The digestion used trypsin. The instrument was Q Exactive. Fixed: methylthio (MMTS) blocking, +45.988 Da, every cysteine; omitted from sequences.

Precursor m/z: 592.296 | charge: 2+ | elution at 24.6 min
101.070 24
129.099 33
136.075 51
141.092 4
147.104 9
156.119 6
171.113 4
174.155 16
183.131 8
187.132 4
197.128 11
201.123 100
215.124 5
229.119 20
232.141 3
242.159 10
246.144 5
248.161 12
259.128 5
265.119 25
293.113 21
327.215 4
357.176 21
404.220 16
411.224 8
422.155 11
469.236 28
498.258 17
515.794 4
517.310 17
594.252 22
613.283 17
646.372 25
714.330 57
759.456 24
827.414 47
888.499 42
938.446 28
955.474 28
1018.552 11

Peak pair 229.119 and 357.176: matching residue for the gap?
Subtraction gives 128.057, which matches the residue mass of glutamine (Q) (128.059).

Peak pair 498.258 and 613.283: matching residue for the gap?
Subtraction gives 115.025, which matches the residue mass of aspartate (D) (115.027).

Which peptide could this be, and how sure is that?
DIQITDSYTK
Chance of being right: 0.99

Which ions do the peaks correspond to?
248.161 (y2); 411.224 (y3); 498.258 (y4); 613.283 (y5); 714.330 (y6); 827.414 (y7); 955.474 (y8); 229.119 (b2); 357.176 (b3); 938.446 (y8-NH3); 469.236 (y8-H2O 2+); 201.123 (a2); 265.119 (int YT); 101.070 (immonium Q); 136.075 (immonium Y)

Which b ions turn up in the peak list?
b2 and b3.

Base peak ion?
You are looking at a2 at m/z 201.123, which corresponds to the first 2 residues (DI), charge 1+, minus CO.

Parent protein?
Protein EGT2 (EGT2, P42835), residues 30 to 39.

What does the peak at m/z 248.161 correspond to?
Assignment for m/z 248.161: y2, i.e. the last 2 residues (TK), charge 1+.